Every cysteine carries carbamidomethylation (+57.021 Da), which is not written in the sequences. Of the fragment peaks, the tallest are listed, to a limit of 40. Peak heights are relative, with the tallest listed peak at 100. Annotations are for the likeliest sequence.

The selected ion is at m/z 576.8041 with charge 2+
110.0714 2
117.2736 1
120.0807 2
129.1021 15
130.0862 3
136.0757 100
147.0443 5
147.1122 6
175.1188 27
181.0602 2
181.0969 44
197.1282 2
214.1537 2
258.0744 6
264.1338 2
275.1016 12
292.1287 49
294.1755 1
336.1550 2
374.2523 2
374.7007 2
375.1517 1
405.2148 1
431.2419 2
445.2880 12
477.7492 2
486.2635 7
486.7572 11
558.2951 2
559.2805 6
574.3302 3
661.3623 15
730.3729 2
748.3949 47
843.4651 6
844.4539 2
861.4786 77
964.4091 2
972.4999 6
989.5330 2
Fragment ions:
- Y immonium, 136.0757
- y1, 175.1188
- a2, 264.1338
- b2-NH3, 275.1016
- b2, 292.1287
- y3, 374.2523
- y7^2+, 374.7007
- internal SSEA, 375.1517
- b3, 405.2148
- y8^2+, 431.2419
- y4, 445.2880
- y9-H2O^2+, 486.2635
- y9-NH3^2+, 486.7572
- y5, 574.3302
- y6, 661.3623
- y7, 748.3949
- y8-H2O, 843.4651
- y8-NH3, 844.4539
- y8, 861.4786
- y9, 989.5330
Proposed sequence: YQLSSEAAKR
Probability: 99%
Elemental formula: C49H81N15O17
Theoretical neutral mass: 1151.5935 Da
Mass error: +0.1 ppm
Intensity explained: 77%
Backbone bonds with an ion: 8 of 9
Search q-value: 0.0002
Observed mass: 1151.594 Da
Order taken from the database: A8-K9

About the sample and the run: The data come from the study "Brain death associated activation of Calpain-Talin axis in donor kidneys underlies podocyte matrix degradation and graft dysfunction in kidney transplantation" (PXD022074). Biological source: Homo sapiens. Sample details: run type: fraction series; material: kidney cortex biopsy, pooled; fraction: gel slice 12. Digestion protease: trypsin. Note that the instrument was Q Exactive HF.